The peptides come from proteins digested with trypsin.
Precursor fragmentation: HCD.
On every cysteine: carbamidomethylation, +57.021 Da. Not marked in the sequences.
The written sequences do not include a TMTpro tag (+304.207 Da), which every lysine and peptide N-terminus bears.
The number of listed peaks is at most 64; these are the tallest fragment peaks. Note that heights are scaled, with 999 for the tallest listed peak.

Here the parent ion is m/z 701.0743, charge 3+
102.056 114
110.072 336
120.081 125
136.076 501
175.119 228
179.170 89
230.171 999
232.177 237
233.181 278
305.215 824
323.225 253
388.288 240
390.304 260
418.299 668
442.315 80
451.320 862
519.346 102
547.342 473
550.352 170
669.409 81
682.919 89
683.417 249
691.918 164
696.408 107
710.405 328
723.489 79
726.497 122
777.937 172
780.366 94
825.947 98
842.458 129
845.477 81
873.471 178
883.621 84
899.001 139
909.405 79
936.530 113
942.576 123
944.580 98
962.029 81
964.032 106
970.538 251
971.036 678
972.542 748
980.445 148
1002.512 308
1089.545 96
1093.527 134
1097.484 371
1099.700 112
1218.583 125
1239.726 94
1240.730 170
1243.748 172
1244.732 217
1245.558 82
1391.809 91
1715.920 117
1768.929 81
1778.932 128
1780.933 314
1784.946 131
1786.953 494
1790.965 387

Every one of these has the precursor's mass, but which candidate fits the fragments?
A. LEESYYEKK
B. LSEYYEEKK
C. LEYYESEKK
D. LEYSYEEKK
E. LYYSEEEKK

Choice C, LEYYESEKK.

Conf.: high
Annotated peaks: {"102.056": "immonium E", "136.076": "immonium Y", "305.215": "whole tag", "390.304": "a1", "418.299": "b1", "442.315": "y2^2", "451.320": "y1", "519.346": "a2", "547.342": "b2", "550.352": "y4^2", "696.408": "y6^2", "710.405": "b3", "777.937": "y7^2", "825.947": "b8^2", "842.458": "y8^2", "845.477": "a4", "873.471": "b4", "883.621": "y2", "1002.512": "b5", "1089.545": "b6", "1099.700": "y4", "1218.583": "b7", "1391.809": "y6"}